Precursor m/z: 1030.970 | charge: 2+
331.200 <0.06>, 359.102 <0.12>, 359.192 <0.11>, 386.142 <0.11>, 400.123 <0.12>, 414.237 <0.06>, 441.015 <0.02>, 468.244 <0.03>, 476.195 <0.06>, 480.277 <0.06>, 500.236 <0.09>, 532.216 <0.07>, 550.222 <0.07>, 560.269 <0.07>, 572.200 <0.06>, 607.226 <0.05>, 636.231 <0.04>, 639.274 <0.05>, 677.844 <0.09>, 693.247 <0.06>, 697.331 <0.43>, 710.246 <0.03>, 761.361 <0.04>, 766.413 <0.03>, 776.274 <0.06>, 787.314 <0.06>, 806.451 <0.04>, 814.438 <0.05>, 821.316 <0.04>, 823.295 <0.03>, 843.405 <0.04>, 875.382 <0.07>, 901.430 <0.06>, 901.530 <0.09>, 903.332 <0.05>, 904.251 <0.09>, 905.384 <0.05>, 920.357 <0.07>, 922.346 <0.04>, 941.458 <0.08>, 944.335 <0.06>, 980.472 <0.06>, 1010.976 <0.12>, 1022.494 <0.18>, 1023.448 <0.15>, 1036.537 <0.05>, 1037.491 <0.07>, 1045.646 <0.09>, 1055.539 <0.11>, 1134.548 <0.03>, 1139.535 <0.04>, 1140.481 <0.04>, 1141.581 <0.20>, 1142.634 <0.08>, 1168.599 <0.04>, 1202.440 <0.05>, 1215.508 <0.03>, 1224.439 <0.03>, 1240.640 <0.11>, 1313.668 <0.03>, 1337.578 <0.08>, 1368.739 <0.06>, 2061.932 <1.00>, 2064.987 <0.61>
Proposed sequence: VGEC[Carbamidomethyl]SC[Carbamidomethyl]QVSLMLHNSPSR
Reliability: high
PTMs: carbamidomethylation on C4 and carbamidomethylation on C6 | Elemental formula: C82H137N27O29S3 | Source protein: Myosin light chain kinase, smooth muscle (Mylk, Q6PDN3) | Observed mass: 2059.925 Da
Ions assigned: y5 (560.269), y6 (697.331), y8 (941.458), y10 (1141.581), y11 (1240.640), b8 (920.357), y9-18 (1036.537), b8-17 (903.332)

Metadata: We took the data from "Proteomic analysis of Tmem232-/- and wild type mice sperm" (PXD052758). Taxonomy: Mus musculus. The sample: material: sperm from caudal epididymis; time: 8 weeks old; multiplexed genotypes: Tmem232 knockout and wild type. The protease used was trypsin. Spectrometer: timsTOF Pro. Peaks come from MaxQuant's processed lists, in which most multiply charged fragments are given as 1+.